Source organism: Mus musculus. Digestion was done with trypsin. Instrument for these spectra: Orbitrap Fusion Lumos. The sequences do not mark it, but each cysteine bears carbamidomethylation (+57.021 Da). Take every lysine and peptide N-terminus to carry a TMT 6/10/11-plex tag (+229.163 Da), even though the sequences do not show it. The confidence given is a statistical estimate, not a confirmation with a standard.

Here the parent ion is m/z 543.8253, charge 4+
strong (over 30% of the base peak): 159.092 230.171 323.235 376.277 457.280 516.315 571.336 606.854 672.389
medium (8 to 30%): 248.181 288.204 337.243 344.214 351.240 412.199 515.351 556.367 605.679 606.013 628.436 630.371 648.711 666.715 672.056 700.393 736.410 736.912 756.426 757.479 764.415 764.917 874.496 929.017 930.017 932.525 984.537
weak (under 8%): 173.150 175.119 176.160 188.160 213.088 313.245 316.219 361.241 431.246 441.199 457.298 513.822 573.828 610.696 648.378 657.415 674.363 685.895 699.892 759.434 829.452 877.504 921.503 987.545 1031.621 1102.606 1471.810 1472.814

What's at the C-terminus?
It is lysine (K).

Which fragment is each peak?
376.277,y1 +K
323.235,y3++ +LR
1031.621,y6 +AWE
516.315,y6++
573.828,y7++ +D
630.371,y8++ +I
1471.810,y10 +PD
736.410,y10++
344.214,b1 +N
351.240,b2++ +K
457.280,b4++ +PD
513.822,b5++ +I
571.336,b6++ +D
606.854,b7++ +A
699.892,b8++ +W
764.415,b9++ +E
515.351,y2-NH3
628.436,y3-NH3
757.479,y4-NH3
316.219,a1
213.088,internal PD
441.199,internal PDID
159.092,immonium W
230.171,cleaved tag
700.393,b8++ isotope
736.912,y10++ isotope
764.917,b9++ isotope
1472.814,y10 isotope

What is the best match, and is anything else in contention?
- NKPDIDAWELRK	firm, 99%